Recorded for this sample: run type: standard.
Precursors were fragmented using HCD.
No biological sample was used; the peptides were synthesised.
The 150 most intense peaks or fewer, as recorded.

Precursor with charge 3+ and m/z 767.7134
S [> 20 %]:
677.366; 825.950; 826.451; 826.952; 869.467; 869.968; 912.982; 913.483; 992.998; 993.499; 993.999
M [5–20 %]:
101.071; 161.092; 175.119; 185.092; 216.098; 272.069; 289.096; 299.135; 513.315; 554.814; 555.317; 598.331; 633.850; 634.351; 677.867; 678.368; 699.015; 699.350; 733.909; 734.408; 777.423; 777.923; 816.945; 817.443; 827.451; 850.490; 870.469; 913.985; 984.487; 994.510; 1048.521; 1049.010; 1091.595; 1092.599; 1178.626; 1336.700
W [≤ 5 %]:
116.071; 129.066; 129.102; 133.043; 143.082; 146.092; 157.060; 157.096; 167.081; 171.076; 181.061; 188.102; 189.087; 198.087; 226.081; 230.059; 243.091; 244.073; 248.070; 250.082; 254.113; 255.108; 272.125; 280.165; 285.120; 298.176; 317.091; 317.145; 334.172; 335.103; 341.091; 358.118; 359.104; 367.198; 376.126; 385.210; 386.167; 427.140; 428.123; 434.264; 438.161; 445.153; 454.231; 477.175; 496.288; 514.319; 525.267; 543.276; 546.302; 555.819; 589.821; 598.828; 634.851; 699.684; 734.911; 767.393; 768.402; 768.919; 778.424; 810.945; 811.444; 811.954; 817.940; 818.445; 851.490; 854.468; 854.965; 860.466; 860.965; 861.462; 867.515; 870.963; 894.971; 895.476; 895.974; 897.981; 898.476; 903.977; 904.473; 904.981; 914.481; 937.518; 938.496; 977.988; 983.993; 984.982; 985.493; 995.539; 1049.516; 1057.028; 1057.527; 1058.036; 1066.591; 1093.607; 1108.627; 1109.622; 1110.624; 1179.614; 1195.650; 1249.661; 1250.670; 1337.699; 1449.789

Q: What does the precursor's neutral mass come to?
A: M = (m/z − 1.00728) × 3 = 2300.118 Da.

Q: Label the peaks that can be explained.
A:
- 101.07: imm Q
- 133.04: imm C(cam)
- 157.10: internal-SP-28
- 161.09: a2
- 167.08: internal-SP-18
- 171.08: b2-18
- 175.12: y1
- 185.09: internal-SP
- 188.10: internal-SQ-28
- 189.09: b2
- 198.09: internal-SQ-18
- 216.10: internal-SQ
- 230.06: internal-C(cam)S-18
- 248.07: internal-C(cam)S
- 254.11: internal-SSP-18
- 272.13: internal-SSP
- 280.17: internal-PSL-18
- 289.10: internal-QC(cam)
- 298.18: internal-PSL
- 299.14: b3-18
- 317.09: internal-C(cam)SS-18
- 317.15: b3
- 335.10: internal-C(cam)SS
- 358.12: internal-SQC(cam)-18
- 376.13: internal-SQC(cam)
- 385.21: internal-SPSL
- 434.26: y7(2+)
- 477.18: b4
- 496.29: y4-17
- 513.32: y4
- 514.32: y4 iso1
- 543.28: internal-PSLSAS
- 546.30: y10-17(2+)
- 554.81: y10(2+)
- 555.32: y10(2+) iso1
- 555.82: y10(2+) iso2
- 589.82: y11-17(2+)
- 598.33: y11(2+)
- 598.83: y11(2+) iso1
- 633.85: y12(2+)
- 634.35: y12(2+) iso1
- 634.85: y12(2+) iso2
- 677.37: y13(2+)
- 677.87: y13(2+) iso1
- 678.37: y13(2+) iso2
- 733.91: y14(2+)
- 734.41: y14(2+) iso1
- 734.91: y14(2+) iso2
- 777.42: y15(2+)
- 777.92: y15(2+) iso1
- 778.42: y15(2+) iso2
- 816.95: y16-18(2+)
- 817.44: y16-18(2+) iso1
- 817.94: y16-18(2+) iso2
- 818.45: y16-18(2+) iso3
- 825.95: y16(2+)
- 826.45: y16(2+) iso1
- 826.95: y16(2+) iso2
- 827.45: y16(2+) iso3
- 850.49: y7-17
- 851.49: y7-17 iso1
- 860.47: y17-18(2+)
- 860.97: y17-18(2+) iso1
- 861.46: y17-18(2+) iso2
- 867.52: y7
- 869.47: y17(2+)
- 869.97: y17(2+) iso1
- 870.47: y17(2+) iso2
- 870.96: y17(2+) iso3
- 903.98: y18-18(2+)
- 904.47: y18-18(2+) iso1
- 904.98: y18-18(2+) iso2
- 912.98: y18(2+)
- 913.48: y18(2+) iso1
- 913.99: y18(2+) iso2
- 914.48: y18(2+) iso3
- 937.52: y8-17
- 983.99: y19-18(2+)
- 984.49: y19-17(2+)
- 984.98: y19-17(2+) iso1
- 993.00: y19(2+)
- 993.50: y19(2+) iso1
- 994.00: y19(2+) iso2
- 1048.52: y20-17(2+)
- 1057.03: y20(2+)
- 1057.53: y20(2+) iso1
- 1058.04: y20(2+) iso2
- 1091.60: y10-17
- 1092.60: y10-17 iso1
- 1093.61: y10-17 iso2
- 1108.63: y10
- 1109.62: y10 iso1
- 1110.62: y10 iso2
- 1178.63: y11-17
- 1195.65: y11
- 1249.66: y12-17
- 1250.67: y12-17 iso1
- 1336.70: y13-17
- 1337.70: y13-17 iso1
- 1449.79: y14-17

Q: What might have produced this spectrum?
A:
* TSQC(cam)SSPSLSASPGSPTRPQIR 99%